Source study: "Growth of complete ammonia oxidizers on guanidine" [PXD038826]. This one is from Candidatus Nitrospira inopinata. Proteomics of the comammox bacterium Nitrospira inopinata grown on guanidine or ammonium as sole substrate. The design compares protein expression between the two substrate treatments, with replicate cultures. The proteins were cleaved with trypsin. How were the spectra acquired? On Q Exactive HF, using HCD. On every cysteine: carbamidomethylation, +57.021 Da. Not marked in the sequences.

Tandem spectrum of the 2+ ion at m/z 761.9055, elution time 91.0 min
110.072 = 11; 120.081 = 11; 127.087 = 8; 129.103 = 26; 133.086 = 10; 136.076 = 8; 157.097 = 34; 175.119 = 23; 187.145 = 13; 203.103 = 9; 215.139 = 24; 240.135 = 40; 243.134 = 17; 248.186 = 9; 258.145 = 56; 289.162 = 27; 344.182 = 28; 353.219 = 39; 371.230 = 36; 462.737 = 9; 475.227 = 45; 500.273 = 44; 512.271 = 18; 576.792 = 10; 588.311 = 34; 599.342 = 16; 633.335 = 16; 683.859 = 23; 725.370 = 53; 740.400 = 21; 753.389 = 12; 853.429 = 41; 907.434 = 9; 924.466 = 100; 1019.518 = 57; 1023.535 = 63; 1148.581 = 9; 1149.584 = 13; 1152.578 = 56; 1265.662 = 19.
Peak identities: 110.072 H immonium, 129.103 a1, 157.097 b1, 175.119 y1, 187.145 internal TL-CO, 215.139 internal TL, 240.135 b2-H2O, 243.134 internal LE, 258.145 b2, 289.162 y2, 344.182 internal TLE, 353.219 b3-H2O, 371.230 b3, 462.737 y8²⁺, 475.227 y4, 500.273 b4, 512.271 y9²⁺, 576.792 y10²⁺, 588.311 y5, 599.342 b5, 633.335 y11²⁺, 683.859 y12²⁺, 725.370 y6, 753.389 parent-NH3²⁺, 853.429 y7, 907.434 y8-NH3, 924.466 y8, 1023.535 y9, 1152.578 y10, 1265.662 y11
Hits:
1. [+43.0058]-LTLEVAQHLGENR, probability 90%
Chemical formula: C64H107N21O22
Calculated monoisotopic mass: 1521.7900 Da
Matched intensity: 86%
Bond coverage: 11 of 12
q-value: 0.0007
Species: Candidatus Nitrospira
Observed mass: 1521.796 Da